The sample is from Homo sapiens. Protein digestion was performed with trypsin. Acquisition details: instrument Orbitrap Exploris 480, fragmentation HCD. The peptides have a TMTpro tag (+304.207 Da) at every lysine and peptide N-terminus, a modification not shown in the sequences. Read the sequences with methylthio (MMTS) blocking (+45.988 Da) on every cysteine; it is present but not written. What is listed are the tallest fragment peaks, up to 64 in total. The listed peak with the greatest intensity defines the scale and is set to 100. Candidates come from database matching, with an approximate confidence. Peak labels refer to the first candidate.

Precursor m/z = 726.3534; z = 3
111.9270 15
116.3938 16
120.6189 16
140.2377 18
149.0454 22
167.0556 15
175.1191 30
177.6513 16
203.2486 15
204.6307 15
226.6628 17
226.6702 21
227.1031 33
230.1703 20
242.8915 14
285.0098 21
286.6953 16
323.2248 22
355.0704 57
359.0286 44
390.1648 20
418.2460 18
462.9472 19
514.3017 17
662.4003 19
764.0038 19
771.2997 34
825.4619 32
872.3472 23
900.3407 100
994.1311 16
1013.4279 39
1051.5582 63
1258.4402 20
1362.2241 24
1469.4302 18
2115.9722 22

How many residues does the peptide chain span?
Length: 15 residues.

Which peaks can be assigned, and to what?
{"y1": 175.1191, "y5": 662.4003, "y6": 825.4619, "y8": 1051.5582, "b4": 771.2997, "b5": 900.3407, "b6": 1013.4279, "y3-NH3": 418.2460, "a5": 872.3472, "internal PEY": 390.1648}

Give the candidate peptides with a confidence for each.
  DSCDELIPEYLNFIR	high, 99%